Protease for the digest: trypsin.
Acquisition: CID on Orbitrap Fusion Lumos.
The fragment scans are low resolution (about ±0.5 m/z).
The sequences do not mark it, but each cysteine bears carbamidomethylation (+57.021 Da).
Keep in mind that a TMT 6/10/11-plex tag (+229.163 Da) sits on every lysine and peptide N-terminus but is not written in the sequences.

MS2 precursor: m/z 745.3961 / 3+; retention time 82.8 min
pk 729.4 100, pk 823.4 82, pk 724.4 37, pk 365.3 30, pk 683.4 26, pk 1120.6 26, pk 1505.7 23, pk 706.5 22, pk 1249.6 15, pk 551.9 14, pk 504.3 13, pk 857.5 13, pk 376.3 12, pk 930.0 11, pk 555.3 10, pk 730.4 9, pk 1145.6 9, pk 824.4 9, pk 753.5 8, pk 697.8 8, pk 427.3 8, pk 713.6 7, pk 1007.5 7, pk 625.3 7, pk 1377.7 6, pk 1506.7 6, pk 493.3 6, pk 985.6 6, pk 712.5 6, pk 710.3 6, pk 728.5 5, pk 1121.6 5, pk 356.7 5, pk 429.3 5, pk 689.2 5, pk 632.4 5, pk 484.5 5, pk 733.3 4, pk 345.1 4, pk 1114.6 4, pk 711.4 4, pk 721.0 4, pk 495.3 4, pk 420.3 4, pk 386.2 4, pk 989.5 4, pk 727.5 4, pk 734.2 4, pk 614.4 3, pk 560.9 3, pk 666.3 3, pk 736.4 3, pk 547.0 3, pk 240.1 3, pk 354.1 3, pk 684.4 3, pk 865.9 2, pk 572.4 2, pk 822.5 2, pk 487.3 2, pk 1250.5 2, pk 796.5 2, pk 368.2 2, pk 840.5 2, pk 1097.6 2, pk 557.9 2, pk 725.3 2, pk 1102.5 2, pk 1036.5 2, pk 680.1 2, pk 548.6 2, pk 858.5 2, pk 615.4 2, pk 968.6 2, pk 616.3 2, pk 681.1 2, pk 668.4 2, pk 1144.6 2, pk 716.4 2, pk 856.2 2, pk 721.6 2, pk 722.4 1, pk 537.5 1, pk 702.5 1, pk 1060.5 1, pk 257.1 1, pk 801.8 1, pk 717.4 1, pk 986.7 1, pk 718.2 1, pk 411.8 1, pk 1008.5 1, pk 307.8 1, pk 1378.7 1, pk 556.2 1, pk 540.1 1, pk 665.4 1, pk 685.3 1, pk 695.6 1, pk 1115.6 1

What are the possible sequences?
SDDYLPSIEQQPQQK [very strong]

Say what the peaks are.
729.4 (y4), 823.4 (b5), 365.3 (y4++), 1120.6 (b8), 1505.7 (b11), 706.5 (y10++), 1249.6 (b9), 551.9 (b8-H2O++), 504.3 (y2), 857.5 (y5), 376.3 (y1), 930.0 (b14++), 730.4 (y4 iso1), 824.4 (b5 iso1), 753.5 (b11++), 1007.5 (b7), 625.3 (b9++), 1377.7 (b10), 1506.7 (b11 iso1), 493.3 (y6++), 985.6 (y6), 712.5 (y4-NH3), 710.3 (b4), 1121.6 (b8 iso1), 429.3 (y5++), 632.4 (y3), 1114.6 (y7), 495.3 (b7-H2O++), 989.5 (b7-H2O), 560.9 (b8++), 865.9 (b13++), 487.3 (y2-NH3), 1250.5 (b9 iso1), 840.5 (y5-NH3), 1097.6 (y7-NH3), 557.9 (y7++), 858.5 (y5 iso1), 986.7 (y6 iso1), 1008.5 (b7 iso1), 1378.7 (b10 iso1), 1115.6 (y7 iso1)

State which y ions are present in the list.
y1, y2, y3, y4, y5, y6, y7 and y10.